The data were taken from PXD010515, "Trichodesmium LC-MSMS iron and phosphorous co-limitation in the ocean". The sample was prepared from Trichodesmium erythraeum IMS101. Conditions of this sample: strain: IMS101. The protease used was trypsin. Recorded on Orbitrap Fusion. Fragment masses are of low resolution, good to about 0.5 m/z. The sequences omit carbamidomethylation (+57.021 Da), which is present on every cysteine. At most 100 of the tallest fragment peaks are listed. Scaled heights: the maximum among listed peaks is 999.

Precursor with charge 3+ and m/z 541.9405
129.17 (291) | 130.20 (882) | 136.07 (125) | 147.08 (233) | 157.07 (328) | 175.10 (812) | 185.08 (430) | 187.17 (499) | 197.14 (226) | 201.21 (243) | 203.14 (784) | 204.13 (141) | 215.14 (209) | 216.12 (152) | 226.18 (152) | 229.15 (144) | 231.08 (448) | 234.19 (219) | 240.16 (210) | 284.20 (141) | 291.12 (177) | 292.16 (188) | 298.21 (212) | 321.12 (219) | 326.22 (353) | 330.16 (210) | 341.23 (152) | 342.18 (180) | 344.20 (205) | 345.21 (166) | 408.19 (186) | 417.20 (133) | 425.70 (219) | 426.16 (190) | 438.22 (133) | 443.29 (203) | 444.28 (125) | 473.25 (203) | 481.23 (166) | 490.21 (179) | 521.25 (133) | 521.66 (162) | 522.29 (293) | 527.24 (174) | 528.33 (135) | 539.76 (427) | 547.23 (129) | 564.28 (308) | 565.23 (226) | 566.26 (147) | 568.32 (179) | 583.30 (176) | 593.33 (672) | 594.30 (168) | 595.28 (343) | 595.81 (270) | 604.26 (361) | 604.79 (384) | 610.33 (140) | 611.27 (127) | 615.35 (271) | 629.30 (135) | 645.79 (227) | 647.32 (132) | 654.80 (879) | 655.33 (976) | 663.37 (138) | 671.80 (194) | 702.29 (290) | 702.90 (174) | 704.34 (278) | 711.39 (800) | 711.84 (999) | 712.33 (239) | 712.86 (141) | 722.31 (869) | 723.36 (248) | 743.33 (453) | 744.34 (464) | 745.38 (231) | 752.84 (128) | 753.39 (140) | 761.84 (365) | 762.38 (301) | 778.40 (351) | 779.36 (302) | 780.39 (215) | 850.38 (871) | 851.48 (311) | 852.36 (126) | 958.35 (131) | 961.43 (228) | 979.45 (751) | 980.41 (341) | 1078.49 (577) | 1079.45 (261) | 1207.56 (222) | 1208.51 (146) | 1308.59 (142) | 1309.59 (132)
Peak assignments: {"147.08": "y1", "234.19": "y2", "321.12": "y3", "408.19": "y4", "522.29": "y5", "593.33": "y6", "722.31": "y7", "850.38": "y8", "425.70": "y8²⁺", "979.45": "y9", "490.21": "y9²⁺", "1078.49": "y10", "539.76": "y10²⁺", "1207.56": "y11", "604.79": "y11²⁺", "1308.59": "y12", "654.80": "y12²⁺", "711.84": "y13²⁺", "761.84": "y14²⁺", "203.14": "b2", "417.20": "b4", "185.08": "b2-H2O", "298.21": "b3-H2O", "175.10": "a2", "594.30": "y6+i", "723.36": "y7+i", "851.48": "y8+i", "980.41": "y9+i", "1079.45": "y10+i", "1208.51": "y11+i", "1309.59": "y12+i"}
Peptide matches:
1. TTLTEVEKEANSSSK (0.99)
Mods: none; Formula: C66H114N18O29; Theoretical neutral mass: 1622.7999 Da; Error: -0.1 ppm; Explained intensity: 43%; Bonds covered: 14 of 14; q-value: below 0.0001; Protein: Ycf66-like protein (Tery_3901, Q10XT8)